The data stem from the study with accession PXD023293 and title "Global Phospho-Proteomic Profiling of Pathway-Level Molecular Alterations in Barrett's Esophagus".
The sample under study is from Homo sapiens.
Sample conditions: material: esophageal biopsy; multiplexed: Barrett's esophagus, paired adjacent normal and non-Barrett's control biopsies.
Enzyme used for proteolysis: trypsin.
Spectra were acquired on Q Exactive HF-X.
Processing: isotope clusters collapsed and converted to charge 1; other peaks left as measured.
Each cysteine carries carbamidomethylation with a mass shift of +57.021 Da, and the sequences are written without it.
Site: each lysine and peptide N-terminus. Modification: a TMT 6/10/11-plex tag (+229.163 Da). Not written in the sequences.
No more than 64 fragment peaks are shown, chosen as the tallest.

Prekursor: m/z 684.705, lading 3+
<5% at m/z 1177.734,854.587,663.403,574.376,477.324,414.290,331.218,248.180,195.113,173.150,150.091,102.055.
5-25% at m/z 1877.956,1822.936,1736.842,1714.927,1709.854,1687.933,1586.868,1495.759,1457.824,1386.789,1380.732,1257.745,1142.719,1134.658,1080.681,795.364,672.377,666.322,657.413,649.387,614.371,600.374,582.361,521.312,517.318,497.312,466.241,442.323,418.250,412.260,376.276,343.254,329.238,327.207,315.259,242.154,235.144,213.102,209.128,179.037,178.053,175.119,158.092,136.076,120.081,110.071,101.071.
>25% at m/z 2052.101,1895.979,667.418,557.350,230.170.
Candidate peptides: {"IVDDLKDEAEQYR": 0.99}
Mods: only the fixed ones
Chemical formula: C84[13C]8H148N20[15N]2O30
Intensity explained: 50%
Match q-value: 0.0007
Residues whose order the peaks leave open: L5-K6
Ion assignments:
m/z 175.119: y1 +R
m/z 466.241: y3 +QY
m/z 666.322: y5 +AE
m/z 795.364: y6 +E
m/z 1380.732: y9 +LKD
m/z 1495.759: y10 +D
m/z 1709.854: y12 +VD
m/z 343.254: b1 +I
m/z 442.323: b2 +V
m/z 557.350: b3 +D
m/z 672.377: b4 +D
m/z 1142.719: b6 +LK
m/z 1257.745: b7 +D
m/z 1386.789: b8 +E
m/z 1457.824: b9 +A
m/z 1586.868: b10 +E
m/z 1714.927: b11 +Q
m/z 158.092: y1-NH3
m/z 315.259: a1
m/z 2052.101: precursor
m/z 101.071: Q immonium
m/z 102.055: E immonium
m/z 136.076: Y immonium
m/z 230.170: intact tag